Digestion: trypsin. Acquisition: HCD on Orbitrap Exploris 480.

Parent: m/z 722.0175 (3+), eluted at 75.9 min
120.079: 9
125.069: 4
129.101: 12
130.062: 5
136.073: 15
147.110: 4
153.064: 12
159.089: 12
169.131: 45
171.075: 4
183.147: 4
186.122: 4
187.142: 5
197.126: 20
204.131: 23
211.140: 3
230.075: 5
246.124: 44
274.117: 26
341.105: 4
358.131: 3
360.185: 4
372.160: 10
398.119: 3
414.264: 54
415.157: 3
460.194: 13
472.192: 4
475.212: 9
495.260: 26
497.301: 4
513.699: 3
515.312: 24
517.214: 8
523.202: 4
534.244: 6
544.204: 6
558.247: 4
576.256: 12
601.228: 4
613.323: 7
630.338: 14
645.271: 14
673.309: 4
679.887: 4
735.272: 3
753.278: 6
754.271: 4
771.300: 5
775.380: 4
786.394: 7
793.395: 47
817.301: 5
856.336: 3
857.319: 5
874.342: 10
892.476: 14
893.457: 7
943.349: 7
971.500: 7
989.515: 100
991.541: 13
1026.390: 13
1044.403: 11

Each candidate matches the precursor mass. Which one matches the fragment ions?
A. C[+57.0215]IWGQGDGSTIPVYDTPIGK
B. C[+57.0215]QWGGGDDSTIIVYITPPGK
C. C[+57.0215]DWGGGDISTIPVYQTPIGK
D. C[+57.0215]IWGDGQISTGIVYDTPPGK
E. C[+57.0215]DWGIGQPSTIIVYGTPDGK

Option A. The matched b and y ions number 13 for A, 2 for B, 4 for C, 7 for D and 2 for E.

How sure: 0.99
Fragment assignments: 989.52 [y9], 414.26 [y4], 793.40 [y7], 169.13 [internal PV-CO], 246.12 [a2], 495.26 [y9++], 274.12 [b2], 515.31 [y5], 204.13 [y2], 197.13 [internal PV], 136.07 [Imm-Y], 645.27 [b5], 630.34 [y6], 460.19 [b3], 129.10 [y1-H2O], 576.26 [internal PVYDT], 159.09 [Imm-W], 1044.40 [b10-H2O], 372.16 [internal WGQ], 874.34 [b8], 475.21 [internal PVYD], 517.21 [b4], 943.35 [b9-H2O], 971.50 [y9-H2O], 230.08 [internal GDG], 497.30 [y5-H2O], 147.11 [y1], 673.31 [internal PVYDTP], 775.38 [y7-H2O], 360.19 [internal PVY], 186.12 [y2-H2O], 183.15 [internal IP-CO], 211.14 [internal IP], 358.13 [internal GQGD]